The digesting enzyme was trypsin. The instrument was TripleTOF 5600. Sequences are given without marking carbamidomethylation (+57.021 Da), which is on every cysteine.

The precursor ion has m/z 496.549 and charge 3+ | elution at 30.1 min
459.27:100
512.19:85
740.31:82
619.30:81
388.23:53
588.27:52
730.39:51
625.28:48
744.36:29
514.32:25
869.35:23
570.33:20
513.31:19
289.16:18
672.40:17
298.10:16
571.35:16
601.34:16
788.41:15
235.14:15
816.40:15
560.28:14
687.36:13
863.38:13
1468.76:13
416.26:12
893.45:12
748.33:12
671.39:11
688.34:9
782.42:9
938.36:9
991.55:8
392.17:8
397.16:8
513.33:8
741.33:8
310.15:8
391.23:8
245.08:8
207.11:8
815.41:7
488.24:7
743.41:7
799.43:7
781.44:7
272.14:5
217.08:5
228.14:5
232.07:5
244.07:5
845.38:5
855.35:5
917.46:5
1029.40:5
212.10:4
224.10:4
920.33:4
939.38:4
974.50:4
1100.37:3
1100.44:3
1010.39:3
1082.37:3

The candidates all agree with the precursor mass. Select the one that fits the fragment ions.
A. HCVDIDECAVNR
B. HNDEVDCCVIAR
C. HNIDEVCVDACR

Selected: A, HCVDIDECAVNR.

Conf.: high
Fragment annotation:
217.08,int(DE-CO)
232.07,int(CA)
245.08,int(DE)
272.14,y_2-NH3
289.16,y_2
298.10,b_2
310.15,y_5++
388.23,y_3
397.16,b_3
459.27,y_4
512.19,b_4
619.30,y_5
625.28,b_5
740.31,b_6
748.33,y_6
863.38,y_7
869.35,b_7
Likely co-fragmented peptide: RGSTGEVGATGPAGLR (3+), giving y_4 416.26, y_6 570.33, b_6 588.27, b_8 744.36, b_9 815.41